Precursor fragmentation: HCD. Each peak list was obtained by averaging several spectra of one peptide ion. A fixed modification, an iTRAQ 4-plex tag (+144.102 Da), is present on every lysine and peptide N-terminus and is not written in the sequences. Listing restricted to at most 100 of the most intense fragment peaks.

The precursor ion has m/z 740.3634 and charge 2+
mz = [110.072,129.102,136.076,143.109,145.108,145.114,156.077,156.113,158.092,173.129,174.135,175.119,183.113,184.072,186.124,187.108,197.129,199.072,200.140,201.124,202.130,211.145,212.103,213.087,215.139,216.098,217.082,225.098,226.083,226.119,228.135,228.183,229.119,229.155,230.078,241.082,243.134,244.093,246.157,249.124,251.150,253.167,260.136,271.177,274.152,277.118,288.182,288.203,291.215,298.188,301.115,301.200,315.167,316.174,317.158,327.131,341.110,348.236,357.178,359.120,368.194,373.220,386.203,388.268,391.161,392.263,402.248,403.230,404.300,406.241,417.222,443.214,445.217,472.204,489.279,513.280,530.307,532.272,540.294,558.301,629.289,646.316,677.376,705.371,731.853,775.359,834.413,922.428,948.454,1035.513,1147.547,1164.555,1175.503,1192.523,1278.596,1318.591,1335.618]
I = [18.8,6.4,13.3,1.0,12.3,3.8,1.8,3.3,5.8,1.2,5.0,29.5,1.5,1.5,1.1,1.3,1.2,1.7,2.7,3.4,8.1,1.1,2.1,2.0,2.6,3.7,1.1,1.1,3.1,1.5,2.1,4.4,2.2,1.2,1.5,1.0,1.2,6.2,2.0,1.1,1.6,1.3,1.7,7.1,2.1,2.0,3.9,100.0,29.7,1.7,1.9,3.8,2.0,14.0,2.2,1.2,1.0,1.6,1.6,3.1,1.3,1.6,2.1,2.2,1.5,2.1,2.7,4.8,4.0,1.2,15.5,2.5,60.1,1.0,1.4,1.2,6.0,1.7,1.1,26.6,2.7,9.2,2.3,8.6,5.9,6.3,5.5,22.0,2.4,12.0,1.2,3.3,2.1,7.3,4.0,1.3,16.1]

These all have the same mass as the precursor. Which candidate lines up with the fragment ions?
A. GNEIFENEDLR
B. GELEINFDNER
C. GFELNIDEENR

A; GNEIFENEDLR. Looking at matched b and y ions, we get 18 for A, 3 for B and 6 for C.

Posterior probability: 99%
Fragment matches: 288.203 y2+, 445.217 b3+, 175.119 y1+, 558.301 b4+, 922.428 y7+, 417.222 a3+, 316.174 b2+, 145.108 cleaved tag, 1035.513 y8+, 646.316 y5+, 705.371 b5+, 202.130 b1+, 1192.523 b9+, 271.177 y2-NH3+, 775.359 y6+, 244.093 int. NE, 530.307 a4+, 731.853 parent-NH3++, 158.092 y1-NH3+, 834.413 b6+, 174.135 a1+, 403.230 y3+, 1278.596 y10+, 288.182 a2+, 216.098 int. NE-CO, 201.124 int. DL-CO, 1164.555 y9+, 359.120 int. NED, 226.083 int. NE-H2O, 629.289 y5-NH3+, 215.139 int. EI-CO, 948.454 b7+, 677.376 a5+, 229.119 int. DL, 386.203 y3-NH3+, 1175.503 b9-NH3+, 277.118 int. FE, 532.272 y4+, 357.178 int. NEI, 391.161 int. FEN, 243.134 int. EI, 249.124 int. FE-CO, 540.294 b4-H2O+, 341.110 int. NED-H2O, 472.204 int. NEDL